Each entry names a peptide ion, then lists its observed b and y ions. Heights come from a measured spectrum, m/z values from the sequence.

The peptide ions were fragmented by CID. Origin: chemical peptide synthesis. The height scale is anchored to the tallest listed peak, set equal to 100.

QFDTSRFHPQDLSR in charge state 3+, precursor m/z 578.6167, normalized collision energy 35
358.190 (100) y(6)^2
375.235 (27) y(3)
490.262 (18) y(4)
510.238 (18) b(8)^2
672.344 (36) y(11)^2
680.307 (9) b(11)^2
715.373 (36) y(6)
729.858 (64) y(12)^2
803.392 (9) y(13)^2
1019.469 (18) b(8)

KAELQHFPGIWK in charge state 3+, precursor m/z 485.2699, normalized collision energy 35
147.113 (1) y(1)
285.666 (1) b(5)^2
300.679 (13) y(5)^2
333.192 (5) y(2)
354.195 (33) b(6)^2
374.213 (6) y(6)^2
427.730 (50) b(7)^2
442.266 (11) b(4)
476.256 (3) b(8)^2
503.298 (3) y(4)
504.767 (2) b(9)^2
561.309 (9) b(10)^2
563.314 (6) y(9)^2
570.325 (6) b(5)
600.350 (100) y(5)
627.835 (7) y(10)^2
654.348 (11) b(11)^2
663.354 (73) y(11)^2
707.383 (23) b(6)
747.419 (18) y(6)
854.452 (4) b(7)
884.478 (4) y(7)

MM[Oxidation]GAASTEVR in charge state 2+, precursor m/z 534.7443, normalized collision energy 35
175.119 (4) y(1)
274.187 (11) y(2)
279.083 (14) b(2)
336.105 (6) b(3)
403.230 (5) y(3)
407.142 (12) b(4)
469.224 (19) y(9)^2
478.179 (8) b(5)
504.278 (12) y(4)
565.211 (2) b(6)
591.310 (27) y(5)
662.347 (37) y(6)
666.259 (2) b(7)
733.384 (8) y(7)
790.405 (100) y(8)
795.301 (6) b(8)
894.370 (3) b(9)
937.441 (4) y(9)

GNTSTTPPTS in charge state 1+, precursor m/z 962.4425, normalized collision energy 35
304.150 (3) y(3)
401.203 (100) y(4)
502.251 (7) y(5)
562.247 (2) b(6)
690.330 (2) y(7)
791.378 (2) y(8)
857.400 (12) b(9)

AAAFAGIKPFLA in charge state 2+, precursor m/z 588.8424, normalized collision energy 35
203.139 (3) y(2)
214.119 (8) b(3)
350.207 (1) y(3)
361.187 (20) b(4)
373.234 (2) y(7)^2
432.224 (45) b(5)
447.260 (45) y(4)
482.287 (5) y(9)^2
487.777 (14) b(10)^2
489.246 (18) b(6)
517.805 (13) y(10)^2
544.319 (64) b(11)^2
553.324 (7) y(11)^2
575.355 (60) y(5)
602.330 (82) b(7)
688.439 (21) y(6)
730.425 (34) b(8)
745.461 (100) y(7)
816.498 (47) y(8)
963.566 (11) y(9)
974.546 (22) b(10)
1034.603 (4) y(10)
1087.630 (3) b(11)